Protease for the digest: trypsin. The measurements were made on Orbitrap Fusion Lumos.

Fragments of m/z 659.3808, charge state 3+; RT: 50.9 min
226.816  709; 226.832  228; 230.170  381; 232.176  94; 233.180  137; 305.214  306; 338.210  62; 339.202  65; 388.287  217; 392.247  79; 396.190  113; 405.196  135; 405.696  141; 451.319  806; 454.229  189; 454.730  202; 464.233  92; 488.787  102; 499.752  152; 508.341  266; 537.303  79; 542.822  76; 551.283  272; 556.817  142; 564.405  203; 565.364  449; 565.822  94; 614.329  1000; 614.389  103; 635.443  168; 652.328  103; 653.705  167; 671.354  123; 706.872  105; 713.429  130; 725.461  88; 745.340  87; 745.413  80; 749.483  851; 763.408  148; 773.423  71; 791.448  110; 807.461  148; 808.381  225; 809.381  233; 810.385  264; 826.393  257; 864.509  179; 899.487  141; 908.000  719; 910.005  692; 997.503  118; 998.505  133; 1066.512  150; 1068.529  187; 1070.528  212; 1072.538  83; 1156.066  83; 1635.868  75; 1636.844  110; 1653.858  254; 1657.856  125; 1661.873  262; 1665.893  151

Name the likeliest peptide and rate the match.
(+304.21)-MDK(+304.21)EN(+0.98)NALK(+304.21) (prob. 99%)

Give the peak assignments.
451.32 -> y1, 564.41 -> y2, 635.44 -> y3, 749.48 -> y4, 864.51 -> y5, 713.43 -> y7²⁺, 551.28 -> b2, 556.82 -> b4²⁺, 614.33 -> b5²⁺, 671.35 -> b6²⁺, 706.87 -> b7²⁺, 763.41 -> b8²⁺, 653.71 -> p-NH3³⁺, 305.21 -> tag ion

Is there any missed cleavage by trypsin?
Missed cleavage count: 1; located after K3.

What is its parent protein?
Glycine dehydrogenase (decarboxylating) (gcvP, Q6MPZ6), residues 887 to 895.

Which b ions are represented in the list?
b2, b4, b5, b6, b7 and b8.

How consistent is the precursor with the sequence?
Taking 659.3816 as the calculated m/z, the error equals -1.2 ppm.